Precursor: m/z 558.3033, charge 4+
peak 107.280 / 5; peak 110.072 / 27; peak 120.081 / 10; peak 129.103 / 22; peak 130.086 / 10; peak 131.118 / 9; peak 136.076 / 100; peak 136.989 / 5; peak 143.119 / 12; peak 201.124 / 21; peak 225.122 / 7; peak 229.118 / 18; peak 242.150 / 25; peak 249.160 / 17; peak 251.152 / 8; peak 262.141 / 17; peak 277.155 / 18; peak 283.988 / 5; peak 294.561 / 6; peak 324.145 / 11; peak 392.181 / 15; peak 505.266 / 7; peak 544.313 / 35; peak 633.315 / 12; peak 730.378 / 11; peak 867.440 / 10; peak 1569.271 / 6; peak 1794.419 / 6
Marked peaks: 110.072 immonium H, 129.103 y1-H2O+, 130.086 y1-NH3+, 136.076 immonium Y, 201.124 internal LD-CO, 225.122 b2-NH3+, 229.118 internal LD, 242.150 b2+, 249.160 internal YL-CO, 262.141 y2+, 277.155 internal YL, 324.145 internal HW, 392.181 internal LDY, 505.266 internal LDYL, 544.313 y5+, 633.315 b5+, 730.378 y6+, 867.440 y7+
ID: LQLDYLDLYLIHWPGKDK
ID confidence: 90%
Formula: C107H160N24O28
Error: +0.3 ppm
Share of listed intensity explained: 84%
Bond coverage: 6 of 17
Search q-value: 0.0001
Taxon: Bacillus subtilis

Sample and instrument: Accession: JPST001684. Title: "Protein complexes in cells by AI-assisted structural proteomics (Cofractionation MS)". The sample originates from Bacillus subtilis subsp. subtilis str. 168. Conditions of this sample: strain: 168. Digest: trypsin. Measured on Q Exactive.